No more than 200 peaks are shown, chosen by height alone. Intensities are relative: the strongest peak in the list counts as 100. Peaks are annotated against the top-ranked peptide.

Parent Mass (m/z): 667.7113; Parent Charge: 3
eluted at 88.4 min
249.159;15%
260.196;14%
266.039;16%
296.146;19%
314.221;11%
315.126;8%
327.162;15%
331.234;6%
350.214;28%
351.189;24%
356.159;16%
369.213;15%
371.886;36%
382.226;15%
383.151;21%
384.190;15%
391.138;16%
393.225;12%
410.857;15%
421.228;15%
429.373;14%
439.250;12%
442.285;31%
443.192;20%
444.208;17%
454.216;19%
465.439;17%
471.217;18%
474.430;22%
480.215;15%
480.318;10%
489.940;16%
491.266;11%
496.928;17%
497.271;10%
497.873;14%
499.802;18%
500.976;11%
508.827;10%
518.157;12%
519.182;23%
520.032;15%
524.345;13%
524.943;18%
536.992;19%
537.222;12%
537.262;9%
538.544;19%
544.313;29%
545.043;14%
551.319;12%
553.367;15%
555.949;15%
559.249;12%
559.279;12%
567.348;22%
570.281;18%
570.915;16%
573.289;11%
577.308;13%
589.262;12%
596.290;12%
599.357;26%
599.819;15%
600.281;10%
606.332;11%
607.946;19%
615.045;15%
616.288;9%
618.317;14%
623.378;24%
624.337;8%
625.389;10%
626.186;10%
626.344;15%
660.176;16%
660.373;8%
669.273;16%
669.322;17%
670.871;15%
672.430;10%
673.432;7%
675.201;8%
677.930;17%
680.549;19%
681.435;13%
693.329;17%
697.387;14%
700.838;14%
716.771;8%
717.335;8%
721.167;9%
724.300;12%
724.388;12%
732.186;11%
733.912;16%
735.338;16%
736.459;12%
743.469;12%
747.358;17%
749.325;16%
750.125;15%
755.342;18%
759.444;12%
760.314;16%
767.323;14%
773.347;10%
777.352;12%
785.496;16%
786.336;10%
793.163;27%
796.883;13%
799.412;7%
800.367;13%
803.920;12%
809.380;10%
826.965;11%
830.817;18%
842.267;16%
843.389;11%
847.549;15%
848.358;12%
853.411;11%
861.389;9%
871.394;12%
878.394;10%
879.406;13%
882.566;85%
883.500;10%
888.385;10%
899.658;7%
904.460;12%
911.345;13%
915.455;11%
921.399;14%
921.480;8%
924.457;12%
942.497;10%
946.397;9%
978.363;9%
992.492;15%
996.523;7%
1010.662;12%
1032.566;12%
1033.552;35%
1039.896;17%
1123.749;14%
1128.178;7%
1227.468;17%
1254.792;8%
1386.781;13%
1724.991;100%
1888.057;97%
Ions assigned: 260.196 = y2+; 331.234 = y3+; 672.430 = y6+; 882.566 = y8+; 1010.662 = y9+; 1123.749 = y10+; 1254.792 = y11+; 1724.991 = y16+; 1888.057 = y17+; 747.358 = b7+; 878.394 = b8+; 553.367 = y10-H2O++; 861.389 = b8-NH3+; 599.819 = b11-H2O++; 826.965 = b15-H2O++; 249.159 = a2+; 673.432 = y6+ M+1
Call: IYGDAQVMLKPLVEIALK (prob. 90%)
Mods: none | Precursor mass error: -13.0 ppm | Bonds covered: 9 of 17 | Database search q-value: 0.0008 | Precursor neutral mass: 2000.112 Da | Order not fixed by the main ion series: G3-V7, P11-L12, V13-I15, L17-K18

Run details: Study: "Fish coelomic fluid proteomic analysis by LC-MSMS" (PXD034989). For digestion, trypsin was used. MS/MS acquired on timsTOF Pro.